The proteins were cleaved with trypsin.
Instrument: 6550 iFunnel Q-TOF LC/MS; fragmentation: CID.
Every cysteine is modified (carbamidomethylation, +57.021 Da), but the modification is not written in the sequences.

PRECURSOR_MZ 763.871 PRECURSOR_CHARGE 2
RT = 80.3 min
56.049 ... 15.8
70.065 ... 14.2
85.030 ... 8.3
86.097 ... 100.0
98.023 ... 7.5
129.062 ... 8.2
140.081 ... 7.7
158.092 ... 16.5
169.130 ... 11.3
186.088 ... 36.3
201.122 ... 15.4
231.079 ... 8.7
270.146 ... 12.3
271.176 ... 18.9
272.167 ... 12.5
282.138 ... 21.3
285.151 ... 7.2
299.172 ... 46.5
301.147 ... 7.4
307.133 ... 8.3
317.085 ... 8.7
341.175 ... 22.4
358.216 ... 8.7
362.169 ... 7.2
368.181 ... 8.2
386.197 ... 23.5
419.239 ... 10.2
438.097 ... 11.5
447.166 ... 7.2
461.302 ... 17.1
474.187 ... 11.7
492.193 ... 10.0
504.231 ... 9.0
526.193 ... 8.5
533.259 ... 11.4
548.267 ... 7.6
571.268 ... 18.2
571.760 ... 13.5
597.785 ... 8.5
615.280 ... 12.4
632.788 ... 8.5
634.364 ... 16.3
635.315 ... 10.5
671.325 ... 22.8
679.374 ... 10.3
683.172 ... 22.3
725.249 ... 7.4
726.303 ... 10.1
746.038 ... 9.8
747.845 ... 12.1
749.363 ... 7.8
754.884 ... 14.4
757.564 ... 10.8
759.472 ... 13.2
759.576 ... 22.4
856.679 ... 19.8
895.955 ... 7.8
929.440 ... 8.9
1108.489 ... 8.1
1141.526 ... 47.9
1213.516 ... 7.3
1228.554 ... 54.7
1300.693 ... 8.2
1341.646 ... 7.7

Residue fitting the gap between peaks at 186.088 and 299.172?
The residue mass of leucine or isoleucine (L/I) is 113.084, which matches the gap of 113.084.

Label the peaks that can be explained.
272.17 is y2, 419.24 is y3, 635.32 is y5, 929.44 is y7, 1141.53 is y9, 571.27 is y9 2+, 1228.55 is y10, 1341.65 is y11, 671.33 is y11 2+, 186.09 is b2, 299.17 is b3, 386.20 is b4, 1108.49 is b10, 158.09 is a2, 271.18 is a3, 201.12 is int(LS), 70.07 is imm P, 86.10 is imm L/I

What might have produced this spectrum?
NALSPDFFSEFPR
Estimated confidence: high
Lower-ranked matches: none found